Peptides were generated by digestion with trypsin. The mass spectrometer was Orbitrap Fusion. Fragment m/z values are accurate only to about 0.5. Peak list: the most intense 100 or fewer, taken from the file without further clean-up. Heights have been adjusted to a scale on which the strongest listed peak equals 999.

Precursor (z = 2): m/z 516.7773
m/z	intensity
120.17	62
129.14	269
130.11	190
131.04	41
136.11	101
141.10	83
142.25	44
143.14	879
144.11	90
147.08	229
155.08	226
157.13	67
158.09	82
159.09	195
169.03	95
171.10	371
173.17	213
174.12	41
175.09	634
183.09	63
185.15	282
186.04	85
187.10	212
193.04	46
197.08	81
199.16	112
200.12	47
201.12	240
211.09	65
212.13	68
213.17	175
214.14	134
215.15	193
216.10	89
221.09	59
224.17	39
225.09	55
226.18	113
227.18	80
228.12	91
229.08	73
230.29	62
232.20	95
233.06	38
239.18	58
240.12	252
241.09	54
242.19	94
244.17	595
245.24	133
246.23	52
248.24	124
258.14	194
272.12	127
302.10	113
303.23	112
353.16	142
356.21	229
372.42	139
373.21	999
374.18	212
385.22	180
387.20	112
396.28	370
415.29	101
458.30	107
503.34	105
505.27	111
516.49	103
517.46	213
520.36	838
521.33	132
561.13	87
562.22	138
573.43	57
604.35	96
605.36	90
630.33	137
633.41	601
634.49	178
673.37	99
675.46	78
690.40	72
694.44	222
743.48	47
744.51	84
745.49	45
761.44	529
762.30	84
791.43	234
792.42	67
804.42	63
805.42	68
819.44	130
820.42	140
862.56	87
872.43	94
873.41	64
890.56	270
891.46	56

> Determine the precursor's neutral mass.
M = (m/z − 1.00728) × 2 = 1031.540 Da.

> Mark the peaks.
175.09	y1 +R
373.21	y3 +PT
520.36	y4 +F
633.41	y5 +L
761.44	y6 +Q
890.56	y7 +E
143.14	b2 +AA
272.12	b3 +E
157.13	y1-H2O
158.09	y1-NH3
356.21	y3-NH3
503.34	y4-NH3
743.48	y6-H2O
244.17	a3
120.17	immonium F
374.18	y3 iso1
521.33	y4 iso1
634.49	y5 iso1
762.30	y6 iso1
891.46	y7 iso1

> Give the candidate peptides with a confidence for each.
AAEQLFPTR
Probability correct: 0.99

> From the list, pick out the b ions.
b2 and b3.

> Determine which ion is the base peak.
m/z 373.21 is due to y3, that is, the last 3 residues (PTR), charge 1+.

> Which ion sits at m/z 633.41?
m/z 633.41 is identified as y5, representing the last 5 residues (LFPTR), charge 1+.